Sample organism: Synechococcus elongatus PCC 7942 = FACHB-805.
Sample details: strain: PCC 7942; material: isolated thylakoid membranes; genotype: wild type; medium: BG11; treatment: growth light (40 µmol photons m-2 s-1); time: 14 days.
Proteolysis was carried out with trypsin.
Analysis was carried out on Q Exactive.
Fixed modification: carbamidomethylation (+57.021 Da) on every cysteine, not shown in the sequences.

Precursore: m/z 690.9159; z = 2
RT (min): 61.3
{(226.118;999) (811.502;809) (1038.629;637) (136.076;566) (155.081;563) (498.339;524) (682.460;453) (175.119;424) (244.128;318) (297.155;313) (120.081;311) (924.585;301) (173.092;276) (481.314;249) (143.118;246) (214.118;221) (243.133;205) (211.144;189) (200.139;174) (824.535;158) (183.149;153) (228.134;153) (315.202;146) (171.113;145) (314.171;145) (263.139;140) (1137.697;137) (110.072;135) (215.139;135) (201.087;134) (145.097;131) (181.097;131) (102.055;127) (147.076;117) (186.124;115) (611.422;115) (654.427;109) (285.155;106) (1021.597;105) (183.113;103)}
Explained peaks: 175.119 y1 +R | 498.339 y4 +PLL | 611.422 y5 +I | 682.460 y6 +A | 811.502 y7 +E | 924.585 y8 +I | 1038.629 y9 +N | 1137.697 y10 +V | 173.092 b2 +AT | 244.128 b3 +A | 481.314 y4-NH3 | 1021.597 y9-NH3 | 155.081 b2-H2O | 226.118 b3-H2O | 145.097 a2 | 143.118 int(AV-CO) | 171.113 int(AV) | 183.149 int(IP-CO) | 186.124 int(VN-CO) | 200.139 int(NI-CO) | 201.087 int(EA) | 211.144 int(IP) | 214.118 int(VN) | 215.139 int(IE-CO) | 228.134 int(NI) | 243.133 int(IE) | 285.155 int(AVN) | 314.171 int(IEA) | 102.055 E immonium
Candidate peptides:
1. ATAVNIEAIPLLR (0.99)
Mods: none | Formula: C62H109N17O18 | Mass error: +2.6 ppm | Intensity explained: 79% | Bonds covered: 9 of 12 | Precursor neutral mass: 1379.817 Da | Order not shown by the fragments: A1-T2, P10-L12